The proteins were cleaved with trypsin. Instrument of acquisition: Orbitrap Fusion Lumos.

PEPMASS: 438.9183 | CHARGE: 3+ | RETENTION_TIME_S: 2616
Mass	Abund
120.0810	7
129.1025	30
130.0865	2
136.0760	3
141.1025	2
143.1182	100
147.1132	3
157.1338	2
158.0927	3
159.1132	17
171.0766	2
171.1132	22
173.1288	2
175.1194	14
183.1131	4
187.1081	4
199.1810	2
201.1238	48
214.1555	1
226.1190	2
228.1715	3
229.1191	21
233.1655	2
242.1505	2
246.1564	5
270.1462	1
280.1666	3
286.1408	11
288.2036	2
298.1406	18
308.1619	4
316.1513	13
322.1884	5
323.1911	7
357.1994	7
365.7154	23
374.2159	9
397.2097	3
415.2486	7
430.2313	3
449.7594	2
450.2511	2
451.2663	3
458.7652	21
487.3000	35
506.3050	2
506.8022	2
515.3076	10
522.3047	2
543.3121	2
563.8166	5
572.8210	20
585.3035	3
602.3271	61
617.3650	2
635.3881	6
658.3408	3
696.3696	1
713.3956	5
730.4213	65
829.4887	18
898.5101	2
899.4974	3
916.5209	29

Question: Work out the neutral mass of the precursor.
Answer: Applying (m/z − 1.00728) × 3 yields 1313.733 Da.

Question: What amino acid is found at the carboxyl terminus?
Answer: Residue: arginine (R).

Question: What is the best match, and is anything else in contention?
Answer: GLDLSVKDLQAR, 0.99

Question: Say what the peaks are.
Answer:
* 143.1182 = a2
* 158.0927 = y1-NH3
* 159.1132 = internal-SV-CO
* 171.1132 = b2
* 173.1288 = internal-LS-CO
* 175.1194 = y1
* 183.1131 = internal-LS-H2O
* 187.1081 = internal-SV
* 201.1238 = internal-LS
* 214.1555 = internal-LQ-CO
* 228.1715 = internal-VK
* 229.1191 = internal-LD
* 242.1505 = internal-LQ
* 246.1564 = y2
* 286.1408 = b3
* 298.1406 = internal-DLS-H2O
* 316.1513 = internal-DLS
* 357.1994 = y6-NH3++
* 365.7154 = y6++
* 374.2159 = y3
* 415.2486 = y7++
* 430.2313 = internal-SVKD
* 449.7594 = y8-H2O++
* 450.2511 = y8-NH3++
* 458.7652 = y8++
* 487.3000 = y4
* 506.3050 = y9-H2O++
* 506.8022 = y9-H2O++ iso1
* 515.3076 = y9++
* 563.8166 = y10-H2O++
* 572.8210 = y10++
* 585.3035 = y5-NH3
* 602.3271 = y5
* 713.3956 = y6-NH3
* 730.4213 = y6
* 829.4887 = y7
* 898.5101 = y8-H2O
* 899.4974 = y8-NH3
* 916.5209 = y8